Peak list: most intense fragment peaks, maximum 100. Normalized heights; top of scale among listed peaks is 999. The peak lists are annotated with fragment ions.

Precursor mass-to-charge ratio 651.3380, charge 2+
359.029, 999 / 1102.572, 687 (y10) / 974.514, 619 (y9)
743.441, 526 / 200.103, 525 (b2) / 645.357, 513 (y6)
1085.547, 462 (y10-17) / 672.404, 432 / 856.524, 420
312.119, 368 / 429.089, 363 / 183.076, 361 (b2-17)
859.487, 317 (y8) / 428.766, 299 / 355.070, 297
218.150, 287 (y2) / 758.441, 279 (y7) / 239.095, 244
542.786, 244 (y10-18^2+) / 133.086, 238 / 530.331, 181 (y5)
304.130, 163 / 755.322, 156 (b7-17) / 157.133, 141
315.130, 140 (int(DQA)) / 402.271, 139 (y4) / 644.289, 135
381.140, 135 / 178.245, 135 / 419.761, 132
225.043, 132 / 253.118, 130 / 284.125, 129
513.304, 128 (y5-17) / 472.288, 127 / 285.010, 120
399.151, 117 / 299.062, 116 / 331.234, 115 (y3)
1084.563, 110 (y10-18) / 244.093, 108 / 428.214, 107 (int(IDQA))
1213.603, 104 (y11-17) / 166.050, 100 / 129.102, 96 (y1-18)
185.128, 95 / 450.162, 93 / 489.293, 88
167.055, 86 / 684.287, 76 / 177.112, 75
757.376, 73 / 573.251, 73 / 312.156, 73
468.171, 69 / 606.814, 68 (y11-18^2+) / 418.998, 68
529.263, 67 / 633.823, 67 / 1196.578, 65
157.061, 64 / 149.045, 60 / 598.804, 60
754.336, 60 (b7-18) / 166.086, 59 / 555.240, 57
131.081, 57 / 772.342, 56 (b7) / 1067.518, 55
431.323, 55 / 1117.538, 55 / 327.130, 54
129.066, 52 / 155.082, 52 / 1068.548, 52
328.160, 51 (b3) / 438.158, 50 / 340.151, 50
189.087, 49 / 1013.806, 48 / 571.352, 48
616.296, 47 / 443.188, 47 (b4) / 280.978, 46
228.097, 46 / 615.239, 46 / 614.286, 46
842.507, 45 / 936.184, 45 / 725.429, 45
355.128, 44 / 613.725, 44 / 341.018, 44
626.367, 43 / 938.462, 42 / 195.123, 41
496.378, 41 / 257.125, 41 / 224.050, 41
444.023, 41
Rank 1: AQQDTIDQAIAK
Certainty: near certain, 99%
Formula: C54H92N16O21; Calculated monoisotopic mass: 1300.6623 Da; Precursor error: -0.7 ppm; Explained intensity: 40%; Precursor neutral mass: 1300.661 Da; Order not shown by the fragments: A1-Q2, A11-K12

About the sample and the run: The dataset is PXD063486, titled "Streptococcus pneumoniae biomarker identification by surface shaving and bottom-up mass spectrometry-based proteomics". The biological source of the sample is Streptococcus pneumoniae. Surface proteomics of 11 genetically diverse clinical Streptococcus pneumoniae strains, selected by pan-genome analysis, to find species-specific protein and peptide biomarkers for diagnostics and treatment targets. Each strain was surface-shaved with trypsin in three biological replicates and analysed by label-free LC-MS/MS. Recorded for this sample: strain: CCUG 17113; material: intact cells (surface-shaved peptides); medium: Columbia agar with 5% horse blood; time: 18 h (stationary phase); extract: trypsin surface shaving; method: Orbitrap Fusion Lumos, DDA. Proteins were proteolysed with trypsin.